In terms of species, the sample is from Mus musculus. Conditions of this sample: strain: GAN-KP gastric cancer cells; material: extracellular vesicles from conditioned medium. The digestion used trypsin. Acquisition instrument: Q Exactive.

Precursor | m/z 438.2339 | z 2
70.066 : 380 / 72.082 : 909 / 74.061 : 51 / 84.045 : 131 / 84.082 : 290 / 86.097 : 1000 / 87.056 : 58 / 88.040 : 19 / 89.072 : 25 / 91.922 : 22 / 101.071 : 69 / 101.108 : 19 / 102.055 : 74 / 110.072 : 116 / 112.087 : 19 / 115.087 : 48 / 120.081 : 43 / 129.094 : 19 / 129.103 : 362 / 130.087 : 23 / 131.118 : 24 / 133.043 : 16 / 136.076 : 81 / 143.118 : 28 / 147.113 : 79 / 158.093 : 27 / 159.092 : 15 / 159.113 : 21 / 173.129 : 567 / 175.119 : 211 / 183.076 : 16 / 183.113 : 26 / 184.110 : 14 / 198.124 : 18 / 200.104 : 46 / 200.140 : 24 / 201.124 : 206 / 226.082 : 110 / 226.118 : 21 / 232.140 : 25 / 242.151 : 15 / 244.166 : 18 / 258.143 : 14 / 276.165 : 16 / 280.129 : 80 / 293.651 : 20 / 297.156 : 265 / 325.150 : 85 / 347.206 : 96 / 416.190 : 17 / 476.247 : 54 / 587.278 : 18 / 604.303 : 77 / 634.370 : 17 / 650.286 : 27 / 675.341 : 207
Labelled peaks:
- 175.12: y1 +R
- 276.17: y2 +T
- 347.21: y3 +A
- 476.25: y4 +E
- 604.30: y5 +Q
- 675.34: y6 +A
- 201.12: b2 +SL
- 158.09: y1-NH3
- 587.28: y5-NH3
- 293.65: y5-H2O++
- 183.11: b2-H2O
- 173.13: a2
- 244.17: a3
- 200.10: internal-AQ
- 74.06: immonium T
- 84.05: immonium E-H2O
- 86.10: immonium L/I
- 101.07: immonium Q
- 102.06: immonium E
- 112.09: immonium R-NH3
Putative peptide: SLAQEATR
Probability: 99%
Mods: none | Chemical formula: C35H62N12O14 | Theoretical neutral mass: 874.4508 Da | Share of listed intensity explained: 47% | Organism: Mus musculus | Measured neutral mass: 874.453 Da | Order not fixed by the main ion series: S1-L2